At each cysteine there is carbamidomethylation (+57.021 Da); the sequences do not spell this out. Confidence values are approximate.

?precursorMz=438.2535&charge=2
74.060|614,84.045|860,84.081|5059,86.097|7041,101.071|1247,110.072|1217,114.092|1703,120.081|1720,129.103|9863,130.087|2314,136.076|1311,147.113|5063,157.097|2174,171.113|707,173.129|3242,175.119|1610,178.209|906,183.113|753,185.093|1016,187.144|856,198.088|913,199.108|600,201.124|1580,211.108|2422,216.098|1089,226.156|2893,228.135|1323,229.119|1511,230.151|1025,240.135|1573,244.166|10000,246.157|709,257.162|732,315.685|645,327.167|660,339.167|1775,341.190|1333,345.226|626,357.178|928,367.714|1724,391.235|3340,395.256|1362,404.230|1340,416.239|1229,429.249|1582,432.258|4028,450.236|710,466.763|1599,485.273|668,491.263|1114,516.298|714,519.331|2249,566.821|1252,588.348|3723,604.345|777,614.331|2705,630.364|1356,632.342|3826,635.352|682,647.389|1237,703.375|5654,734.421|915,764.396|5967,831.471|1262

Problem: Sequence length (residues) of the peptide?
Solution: Residue count: 8.

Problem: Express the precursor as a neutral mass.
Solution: In daltons, 874.492, from (m/z − 1.00728) × 2.

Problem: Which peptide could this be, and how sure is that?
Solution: N(+0.98)IKGAFPK
Match probability: 99%

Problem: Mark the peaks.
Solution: {"immonium K-NH3": 84.08, "immonium L/I": 86.10, "immonium F": 120.08, "y1-H2O": 129.10, "y1-NH3": 130.09, "y1": 147.11, "b4-NH3++": 199.11, "a2": 201.12, "b2-H2O": 211.11, "y2-H2O": 226.16, "b2": 229.12, "y2": 244.17, "int. KGA": 257.16, "y6-NH3++": 315.69, "y3": 391.24, "int. KGAF": 404.23, "precursor-H2O++": 429.25, "b5": 485.27, "a6": 604.35, "b6-H2O": 614.33, "y6-NH3": 630.36, "b6": 632.34, "y6": 647.39}